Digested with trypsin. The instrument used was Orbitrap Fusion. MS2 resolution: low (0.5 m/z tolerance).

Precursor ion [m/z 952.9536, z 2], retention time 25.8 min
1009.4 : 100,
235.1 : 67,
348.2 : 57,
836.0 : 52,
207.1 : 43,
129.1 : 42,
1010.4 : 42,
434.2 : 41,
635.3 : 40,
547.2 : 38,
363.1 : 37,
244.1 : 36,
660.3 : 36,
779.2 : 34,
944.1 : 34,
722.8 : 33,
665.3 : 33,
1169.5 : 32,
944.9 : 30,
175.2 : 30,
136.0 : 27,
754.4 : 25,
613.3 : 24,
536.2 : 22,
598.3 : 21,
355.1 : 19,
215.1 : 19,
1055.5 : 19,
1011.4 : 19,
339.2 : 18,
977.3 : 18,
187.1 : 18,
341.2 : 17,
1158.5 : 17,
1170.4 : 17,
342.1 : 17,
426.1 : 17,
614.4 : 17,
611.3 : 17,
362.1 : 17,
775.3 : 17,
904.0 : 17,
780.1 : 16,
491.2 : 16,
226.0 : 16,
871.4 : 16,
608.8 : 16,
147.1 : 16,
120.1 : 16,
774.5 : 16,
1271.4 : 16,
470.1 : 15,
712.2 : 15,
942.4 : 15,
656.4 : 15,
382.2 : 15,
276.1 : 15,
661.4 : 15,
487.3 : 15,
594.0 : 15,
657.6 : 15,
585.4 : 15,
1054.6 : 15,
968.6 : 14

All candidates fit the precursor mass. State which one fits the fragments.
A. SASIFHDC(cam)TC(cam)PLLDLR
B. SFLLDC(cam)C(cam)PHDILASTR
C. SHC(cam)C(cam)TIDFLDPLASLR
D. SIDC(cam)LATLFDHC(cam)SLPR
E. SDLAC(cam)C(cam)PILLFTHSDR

Option B: SFLLDC(cam)C(cam)PHDILASTR. The number of matched b and y ions is 1 for A, 16 for B, 2 for C, 2 for D and 2 for E.

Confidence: firm, 99%
Labelled peaks: 1009.4 = y9, 235.1 = b2, 348.2 = b3, 836.0 = y14++, 207.1 = a2, 1010.4 = y9 isotope, 434.2 = y4, 547.2 = y5, 363.1 = y3, 660.3 = y6, 779.2 = y13++, 944.1 = precursor-H2O++, 722.8 = y12++, 665.3 = y11++, 1169.5 = y10, 175.2 = y1, 1170.4 = y10 isotope, 775.3 = y7, 120.1 = Imm-F, 276.1 = y2, 661.4 = y6 isotope, 585.4 = y10++